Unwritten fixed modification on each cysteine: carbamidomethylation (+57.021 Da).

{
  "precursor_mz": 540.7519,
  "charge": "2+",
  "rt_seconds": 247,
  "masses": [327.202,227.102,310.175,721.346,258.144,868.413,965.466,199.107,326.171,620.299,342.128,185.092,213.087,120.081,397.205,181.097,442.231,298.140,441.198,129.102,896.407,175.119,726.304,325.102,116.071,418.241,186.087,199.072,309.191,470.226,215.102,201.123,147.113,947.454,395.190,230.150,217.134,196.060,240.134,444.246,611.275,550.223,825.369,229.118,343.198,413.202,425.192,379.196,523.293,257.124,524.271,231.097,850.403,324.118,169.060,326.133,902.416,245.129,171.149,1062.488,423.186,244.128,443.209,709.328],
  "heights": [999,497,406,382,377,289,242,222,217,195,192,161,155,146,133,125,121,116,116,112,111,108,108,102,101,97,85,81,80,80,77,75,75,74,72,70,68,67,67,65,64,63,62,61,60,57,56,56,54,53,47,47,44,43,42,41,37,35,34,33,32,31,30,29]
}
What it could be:
1. DPFTSDKDR: near certain
Modified residues: none
Monoisotopic mass: 1079.4884 Da
Precursor mass error: +0.8 ppm
Backbone bonds with an ion: 6 of 8
Measured neutral mass: 1079.489 Da
Assignments: y1+ 175.12, y3+ 418.24, y5+ 620.30, y6+ 721.35, y7+ 868.41, y8+ 965.47, b2+ 213.09, y7-H2O+ 850.40, y8-H2O+ 947.45, a2+ 185.09, F immonium 120.08

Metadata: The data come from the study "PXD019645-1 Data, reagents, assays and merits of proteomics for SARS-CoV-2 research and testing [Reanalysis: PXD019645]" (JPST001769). Proteins were subjected to digestion with trypsin. Note that the instrument was Orbitrap Fusion Lumos.